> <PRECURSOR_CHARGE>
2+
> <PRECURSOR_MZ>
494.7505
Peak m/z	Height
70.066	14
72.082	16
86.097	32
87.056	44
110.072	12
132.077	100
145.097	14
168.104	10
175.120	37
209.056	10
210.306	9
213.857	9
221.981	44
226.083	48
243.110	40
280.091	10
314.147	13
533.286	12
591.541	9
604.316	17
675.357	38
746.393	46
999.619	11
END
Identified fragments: 175.120 y1 | 533.286 y4 | 604.316 y5 | 675.357 y6 | 746.393 y7 | 243.110 b2 | 314.147 b3 | 226.083 b2-NH3 | 87.056 a1 | 70.066 imm P
Candidate: NQAAANPFR (very high, 99%)
Mods: none; Molecular formula: C42H65N15O13; Calculated monoisotopic mass: 987.4886 Da; Precursor mass error: -2.2 ppm; Share of listed intensity explained: 52%; Backbone bonds with an ion: 5 of 8; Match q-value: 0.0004; Protein: Endoplasmic reticulum chaperone BiP (SMACR_06157, A0A8S8ZYZ2); Taxon: Sordaria macrospora; Order not fixed by the main ion series: N1-Q2, N6-F8

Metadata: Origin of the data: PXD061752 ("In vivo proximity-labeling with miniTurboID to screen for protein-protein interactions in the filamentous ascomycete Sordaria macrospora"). Organism(s): Sordaria macrospora. The sample: material: mycelium, biotin affinity-enriched proteins; medium: Biomalt maize medium. The digestion used trypsin. MS instrument: Q Exactive HF. The software merged each recognised isotope cluster into one peak at charge 1.